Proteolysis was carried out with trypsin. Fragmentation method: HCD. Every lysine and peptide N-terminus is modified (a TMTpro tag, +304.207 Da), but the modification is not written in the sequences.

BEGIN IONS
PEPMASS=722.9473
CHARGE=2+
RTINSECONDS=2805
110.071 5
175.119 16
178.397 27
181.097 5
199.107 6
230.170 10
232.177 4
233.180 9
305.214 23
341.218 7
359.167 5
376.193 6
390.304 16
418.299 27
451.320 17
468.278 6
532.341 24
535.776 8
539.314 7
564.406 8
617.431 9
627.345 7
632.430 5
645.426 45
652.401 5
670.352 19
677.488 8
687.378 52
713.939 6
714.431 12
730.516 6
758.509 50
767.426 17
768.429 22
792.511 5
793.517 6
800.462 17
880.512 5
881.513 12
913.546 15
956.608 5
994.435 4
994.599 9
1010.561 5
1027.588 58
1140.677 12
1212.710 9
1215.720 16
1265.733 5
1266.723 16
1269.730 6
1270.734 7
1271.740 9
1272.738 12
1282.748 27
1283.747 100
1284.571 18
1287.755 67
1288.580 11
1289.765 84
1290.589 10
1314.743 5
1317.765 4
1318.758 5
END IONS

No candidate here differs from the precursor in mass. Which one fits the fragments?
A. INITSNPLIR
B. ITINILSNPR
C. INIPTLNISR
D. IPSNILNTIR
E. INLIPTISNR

E fits best.

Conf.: very strong, 99%
Labelled peaks:
y9 1027.588
y6 687.378
b4 758.509
b3 645.426
b1 418.299
b2 532.341
whole tag 305.214
y6-NH3 670.352
y7 800.462
y1 175.119
a1 390.304
y8 913.546
parent-NH3²⁺ 714.431
a3 617.431
int NLI 341.218
parent-H2O²⁺ 713.939
y3 376.193
a4 730.516
y9-NH3 1010.561
b6 956.608
y3-NH3 359.167